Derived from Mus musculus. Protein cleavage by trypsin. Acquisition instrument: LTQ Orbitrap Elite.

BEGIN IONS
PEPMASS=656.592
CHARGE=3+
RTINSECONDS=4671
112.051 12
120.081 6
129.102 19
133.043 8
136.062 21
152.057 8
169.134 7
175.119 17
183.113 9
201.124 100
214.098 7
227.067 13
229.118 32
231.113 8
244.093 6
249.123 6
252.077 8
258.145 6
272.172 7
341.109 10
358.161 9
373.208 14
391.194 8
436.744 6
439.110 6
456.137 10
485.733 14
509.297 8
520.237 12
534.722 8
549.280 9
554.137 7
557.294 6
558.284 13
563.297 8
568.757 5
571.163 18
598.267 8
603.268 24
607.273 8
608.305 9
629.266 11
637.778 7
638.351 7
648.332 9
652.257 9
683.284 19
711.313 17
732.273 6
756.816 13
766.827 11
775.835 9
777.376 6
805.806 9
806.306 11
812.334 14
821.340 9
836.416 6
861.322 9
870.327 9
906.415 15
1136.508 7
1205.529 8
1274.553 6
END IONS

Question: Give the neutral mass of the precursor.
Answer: A neutral mass of 1966.754 Da follows from (m/z − 1.00728) × 3.

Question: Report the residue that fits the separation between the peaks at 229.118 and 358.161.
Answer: Delta = 129.043; match: glutamate (E) (residue mass 129.043).

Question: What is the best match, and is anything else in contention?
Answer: DLEFC[+57.0215]S[+79.9663]TEEEKETDR (prob. 99%)

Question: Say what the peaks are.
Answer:
175.119,y1
391.194,y3
520.237,y4
648.332,y5
777.376,y6
906.415,y7
1136.508,y9
568.757,y9^2
652.257,y10^2
732.273,y11^2
805.806,y12^2
870.327,y13^2
229.118,b2
358.161,b3
1205.529,y10-H3PO4
603.268,y10-H3PO4^2
683.284,y11-H3PO4^2
756.816,y12-H3PO4^2
821.340,y13-H3PO4^2
861.322,y13-H2O^2
201.124,a2
258.145,int. EK
120.081,F immonium
133.043,C(cam) immonium
806.306,y12^2 13C

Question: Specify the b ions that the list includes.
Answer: b2 and b3.

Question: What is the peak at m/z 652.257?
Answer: The peak at m/z 652.257 belongs to y10^2, i.e. the last 10 residues (STEEEKETDR), charge 2+.